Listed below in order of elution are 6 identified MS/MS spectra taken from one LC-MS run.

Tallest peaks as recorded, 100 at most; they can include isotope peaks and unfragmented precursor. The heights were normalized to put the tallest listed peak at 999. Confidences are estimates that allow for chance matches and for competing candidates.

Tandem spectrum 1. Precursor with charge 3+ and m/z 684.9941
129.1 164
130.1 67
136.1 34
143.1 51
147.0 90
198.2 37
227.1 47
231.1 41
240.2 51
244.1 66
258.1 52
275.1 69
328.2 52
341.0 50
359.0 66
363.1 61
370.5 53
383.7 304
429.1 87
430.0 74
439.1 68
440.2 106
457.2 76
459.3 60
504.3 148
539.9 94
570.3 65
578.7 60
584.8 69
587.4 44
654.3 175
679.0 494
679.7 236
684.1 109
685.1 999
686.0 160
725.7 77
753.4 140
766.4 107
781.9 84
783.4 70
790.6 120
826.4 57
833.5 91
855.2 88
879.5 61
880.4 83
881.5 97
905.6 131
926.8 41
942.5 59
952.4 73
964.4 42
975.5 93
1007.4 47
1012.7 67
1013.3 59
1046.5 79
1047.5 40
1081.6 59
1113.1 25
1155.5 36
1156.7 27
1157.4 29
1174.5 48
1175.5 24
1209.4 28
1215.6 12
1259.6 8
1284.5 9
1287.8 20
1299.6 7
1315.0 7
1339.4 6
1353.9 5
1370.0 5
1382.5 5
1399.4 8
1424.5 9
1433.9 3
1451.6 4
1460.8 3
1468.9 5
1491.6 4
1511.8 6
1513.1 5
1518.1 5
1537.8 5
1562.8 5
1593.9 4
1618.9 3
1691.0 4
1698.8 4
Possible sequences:
1. QDTELQEKEAQVYQSEK, very high, 99%
Mods: none; Species: Mus musculus; Residues whose order the peaks leave open: Q1-D2, Q6-E7, S15-E16
Interpreted peaks: y1-H2O+ = 129.1, imm Y = 136.1, y1+ = 147.0, b2-NH3+ = 227.1, b2+ = 244.1, y2-H2O+ = 258.1, y3+ = 363.1, b4-NH3+ = 457.2, b5+ = 587.4, y5+ = 654.3, prec-H2O+++ = 679.0, y6+ = 753.4, y13++ = 790.6, b7-H2O+ = 826.4, y14++ = 855.2, b15-H2O++ = 880.4, y7+ = 881.5, y15++ = 905.6, y8+ = 952.4, y9+ = 1081.6, b10-NH3+ = 1155.5, b10-NH3+ 13C = 1156.7, y10+ = 1209.4, b13+ = 1562.8

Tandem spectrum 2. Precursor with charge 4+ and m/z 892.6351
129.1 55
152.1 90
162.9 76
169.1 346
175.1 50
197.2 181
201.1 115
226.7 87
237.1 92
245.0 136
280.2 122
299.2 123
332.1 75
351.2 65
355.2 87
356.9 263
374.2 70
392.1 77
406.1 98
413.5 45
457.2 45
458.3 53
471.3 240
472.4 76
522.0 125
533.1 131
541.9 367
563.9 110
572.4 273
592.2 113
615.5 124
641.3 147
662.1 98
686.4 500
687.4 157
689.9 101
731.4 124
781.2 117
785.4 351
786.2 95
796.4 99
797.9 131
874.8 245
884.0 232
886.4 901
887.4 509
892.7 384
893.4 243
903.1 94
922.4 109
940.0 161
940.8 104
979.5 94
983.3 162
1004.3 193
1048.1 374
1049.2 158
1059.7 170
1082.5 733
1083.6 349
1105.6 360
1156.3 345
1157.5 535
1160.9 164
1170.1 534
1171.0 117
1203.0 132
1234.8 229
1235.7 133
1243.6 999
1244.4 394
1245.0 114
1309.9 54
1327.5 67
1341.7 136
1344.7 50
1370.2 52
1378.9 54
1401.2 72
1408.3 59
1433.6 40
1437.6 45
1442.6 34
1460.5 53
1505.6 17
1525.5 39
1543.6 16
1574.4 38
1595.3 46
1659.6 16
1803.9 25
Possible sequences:
1. AERPEKDSETSSEDDSDSEDEM(ox)PVTVNTPQAR, very high, 99%
Mods: oxidation on M22; Species: Mus musculus; Residues whose order the peaks leave open: A1-E2, R3-S8, T10-D14, D15-S16, P23-V24, N27-T28, Q30-A31
Interpreted peaks: y1+ = 175.1, b2+ = 201.1, y3+ = 374.2, b8++ = 457.2, y4+ = 471.3, y4+ 13C = 472.4, b9++ = 522.0, y10++ = 541.9, y5+ or b10++ = 572.4, y11++ = 615.5, y6+ = 686.4, y6+ 13C = 687.4, b14++ = 781.2, y7+ = 785.4, y7+ 13C = 786.2, y8+ = 886.4, y8+ 13C = 887.4, y16++ = 903.1, b17++ = 940.0, b18++ = 983.3, y18++ = 1004.3, b19++ = 1048.1, y10+ = 1082.5, y10+ 13C = 1083.6, b20++ = 1105.6, b22++ = 1243.6, b24++ = 1341.7, b14-H2O+ = 1543.6, b15-NH3+ = 1659.6

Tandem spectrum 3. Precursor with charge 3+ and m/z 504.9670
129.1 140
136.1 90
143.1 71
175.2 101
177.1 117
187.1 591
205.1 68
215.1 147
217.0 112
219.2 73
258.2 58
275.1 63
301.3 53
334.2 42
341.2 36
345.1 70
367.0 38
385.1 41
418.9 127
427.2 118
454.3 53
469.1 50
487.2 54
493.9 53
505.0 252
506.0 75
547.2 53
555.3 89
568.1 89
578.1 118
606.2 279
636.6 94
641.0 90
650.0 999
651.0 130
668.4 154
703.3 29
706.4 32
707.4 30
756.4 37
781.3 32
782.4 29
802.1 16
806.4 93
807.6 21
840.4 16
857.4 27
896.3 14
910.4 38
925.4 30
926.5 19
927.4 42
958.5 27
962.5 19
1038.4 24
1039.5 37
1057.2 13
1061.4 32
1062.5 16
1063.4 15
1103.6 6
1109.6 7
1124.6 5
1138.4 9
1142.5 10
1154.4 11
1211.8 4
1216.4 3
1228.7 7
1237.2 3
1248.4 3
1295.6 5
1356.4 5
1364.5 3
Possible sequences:
1. TLSGPVTGLLATARR, very high, 99%
Mods: none; Species: Mus musculus; Residues whose order the peaks leave open: P5-V6, G8-R14
Interpreted peaks: y1+ = 175.2, a2+ = 187.1, b2+ = 215.1, b4-H2O+ = 341.2, y3-NH3+ = 385.1, b12-H2O++ = 547.2, b6+ = 555.3, y11++ = 578.1, y12++ = 606.2, y13-H2O++ = 641.0, y13++ = 650.0, y14++ = 706.4, y8+ = 857.4, y9+ = 958.5, y10-H2O+ = 1039.5

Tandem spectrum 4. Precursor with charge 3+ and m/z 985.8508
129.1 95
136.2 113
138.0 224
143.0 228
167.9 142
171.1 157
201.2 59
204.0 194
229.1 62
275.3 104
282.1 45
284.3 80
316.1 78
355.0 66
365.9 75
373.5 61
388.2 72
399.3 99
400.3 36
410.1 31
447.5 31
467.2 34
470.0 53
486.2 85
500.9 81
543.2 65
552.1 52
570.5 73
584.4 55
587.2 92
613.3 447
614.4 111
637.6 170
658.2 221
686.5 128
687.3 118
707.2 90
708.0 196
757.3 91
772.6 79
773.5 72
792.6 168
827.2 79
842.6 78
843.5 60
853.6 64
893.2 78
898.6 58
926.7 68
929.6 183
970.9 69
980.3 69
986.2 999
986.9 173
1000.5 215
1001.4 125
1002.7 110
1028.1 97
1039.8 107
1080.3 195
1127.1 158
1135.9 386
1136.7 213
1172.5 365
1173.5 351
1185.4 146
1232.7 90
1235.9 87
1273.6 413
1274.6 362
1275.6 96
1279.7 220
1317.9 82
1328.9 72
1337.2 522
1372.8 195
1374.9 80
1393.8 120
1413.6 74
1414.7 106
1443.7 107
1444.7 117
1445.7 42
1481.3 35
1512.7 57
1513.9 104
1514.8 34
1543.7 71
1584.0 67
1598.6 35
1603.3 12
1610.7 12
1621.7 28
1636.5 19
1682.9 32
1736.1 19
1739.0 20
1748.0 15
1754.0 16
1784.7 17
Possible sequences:
1. GIIDSTVSEQRQVVAVTGDGTNDGPALKK, very high, 99%
Mods: none; Species: Mus musculus; Residues whose order the peaks leave open: G1-I2, I3-D4, S8-V13, G18-D19, G20-D23, G24-A26
Interpreted peaks: y1-H2O+ = 129.1, y2++ = 138.0, a2+ = 143.0, b2+ = 171.1, y2+ = 275.3, y3+ = 388.2, b4+ = 399.3, b4+ 13C = 400.3, b5+ = 486.2, y10++ = 500.9, b6+ = 587.2, y6+ = 613.3, y6+ 13C = 614.4, a7+ or b12++ = 658.2, y14++ = 687.3, b14++ or y22+++ = 757.3, b15++ = 792.6, y10+ = 1000.5, y10+ 13C = 1001.4, y22++ = 1135.9, y12+ = 1172.5, y23++ = 1185.4, y24++ = 1235.9, y13+ = 1273.6, y13+ 13C = 1274.6, y25++ = 1279.7, y14+ = 1372.8, b13+ = 1413.6, y15+ = 1443.7, y15+ 13C = 1444.7, b14+ = 1512.7, b16+ = 1682.9

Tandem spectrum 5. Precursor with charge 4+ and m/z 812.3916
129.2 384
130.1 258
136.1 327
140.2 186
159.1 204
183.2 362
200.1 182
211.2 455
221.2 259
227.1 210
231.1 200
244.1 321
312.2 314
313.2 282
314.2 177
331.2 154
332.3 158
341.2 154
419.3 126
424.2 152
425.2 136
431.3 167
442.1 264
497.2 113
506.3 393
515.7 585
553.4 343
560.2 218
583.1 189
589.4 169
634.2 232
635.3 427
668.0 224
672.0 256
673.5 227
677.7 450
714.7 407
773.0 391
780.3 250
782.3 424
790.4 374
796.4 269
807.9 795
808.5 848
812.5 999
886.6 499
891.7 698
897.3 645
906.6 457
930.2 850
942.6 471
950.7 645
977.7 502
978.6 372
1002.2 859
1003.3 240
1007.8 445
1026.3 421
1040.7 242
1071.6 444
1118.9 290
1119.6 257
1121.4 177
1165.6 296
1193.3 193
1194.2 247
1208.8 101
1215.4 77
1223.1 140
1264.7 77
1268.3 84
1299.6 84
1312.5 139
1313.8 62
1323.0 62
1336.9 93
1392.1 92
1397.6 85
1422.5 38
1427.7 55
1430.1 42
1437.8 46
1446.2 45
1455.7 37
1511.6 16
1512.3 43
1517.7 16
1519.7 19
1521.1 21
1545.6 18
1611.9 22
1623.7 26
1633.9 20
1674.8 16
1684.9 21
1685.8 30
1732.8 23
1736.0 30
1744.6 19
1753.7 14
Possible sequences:
1. QDSQFEFKGPQAAQEQDFYTVELERGAK, very high, 98%
Mods: none; Species: Mus musculus; Residues whose order the peaks leave open: Q1-D2, F5-K8, G9-A12, A13-Q14, E15-Q16, D17-F18, Y19-V21, R25-K28
Interpreted peaks: y1-H2O+ = 129.2, imm Y = 136.1, y2-H2O+ = 200.1, b2-NH3+ = 227.1, b2+ = 244.1, b3+ = 331.2, y4+ = 431.3, y5+ = 560.2, b10++ or y10++ = 583.1, y6+ = 673.5, b14-H2O++ = 773.0, b14++ = 782.3, prec-H2O++++ = 807.9, y24+++ = 930.2, y16++ = 942.6, y20++ = 1118.9, y10+ = 1165.6, b21++ = 1223.1, y11+ or y23-H2O++ = 1312.5, y12+ = 1427.7, b14-NH3+ = 1545.6, b15-NH3+ = 1674.8, y14+ = 1684.9

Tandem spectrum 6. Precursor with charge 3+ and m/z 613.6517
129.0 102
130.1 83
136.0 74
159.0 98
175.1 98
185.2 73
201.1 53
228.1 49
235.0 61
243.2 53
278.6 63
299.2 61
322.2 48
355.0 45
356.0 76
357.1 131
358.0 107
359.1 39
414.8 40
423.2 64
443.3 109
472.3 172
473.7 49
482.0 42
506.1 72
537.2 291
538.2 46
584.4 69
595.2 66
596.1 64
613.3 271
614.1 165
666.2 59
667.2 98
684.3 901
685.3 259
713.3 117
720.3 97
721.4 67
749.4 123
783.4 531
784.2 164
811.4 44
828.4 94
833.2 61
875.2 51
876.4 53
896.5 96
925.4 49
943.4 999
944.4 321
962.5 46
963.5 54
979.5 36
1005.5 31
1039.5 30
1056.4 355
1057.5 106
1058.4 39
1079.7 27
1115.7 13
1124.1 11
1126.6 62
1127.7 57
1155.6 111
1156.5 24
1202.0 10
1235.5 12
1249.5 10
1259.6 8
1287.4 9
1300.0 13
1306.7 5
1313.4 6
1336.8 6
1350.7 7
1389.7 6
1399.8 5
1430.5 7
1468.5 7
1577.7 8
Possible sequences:
1. SIRNLEDDIVFNTFR, very high, 99%
Mods: none; Species: Mus musculus; Residues whose order the peaks leave open: R3-L5
Interpreted peaks: y1+ = 175.1, b2+ = 201.1, y2+ = 322.2, b3+ or b6++ = 357.1, b7++ = 414.8, y3+ = 423.2, b8++ = 472.3, y8++ = 506.1, y4+ = 537.2, y4+ 13C = 538.2, b5+ = 584.4, y5-H2O+ = 666.2, y5-NH3+ = 667.2, y5+ = 684.3, y5+ 13C = 685.3, b6+ = 713.3, y6+ = 783.4, y6+ 13C = 784.2, b7+ = 828.4, y14++ = 876.4, y7+ = 896.5, b8-H2O+ = 925.4, b8+ = 943.4, b8+ 13C = 944.4, b9-NH3+ = 1039.5, b9+ = 1056.4, b9+ 13C = 1057.5, y9+ = 1126.6, b10+ = 1155.6, b10+ 13C = 1156.5

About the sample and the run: Sample origin: Mus musculus. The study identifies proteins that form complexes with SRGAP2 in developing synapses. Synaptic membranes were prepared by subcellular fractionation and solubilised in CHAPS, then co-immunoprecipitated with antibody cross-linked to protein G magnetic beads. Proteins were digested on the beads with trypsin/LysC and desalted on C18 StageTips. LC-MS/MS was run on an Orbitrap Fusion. Recorded for this sample: strain: Swiss; material: brain synaptic membrane fraction; time: postnatal day 15; extract: co-immunoprecipitation, on-bead tryptic digest. The proteins had been digested by trypsin. Recorded with HCD fragmentation (instrument: Orbitrap Fusion). Fragment tolerance: 0.5 m/z.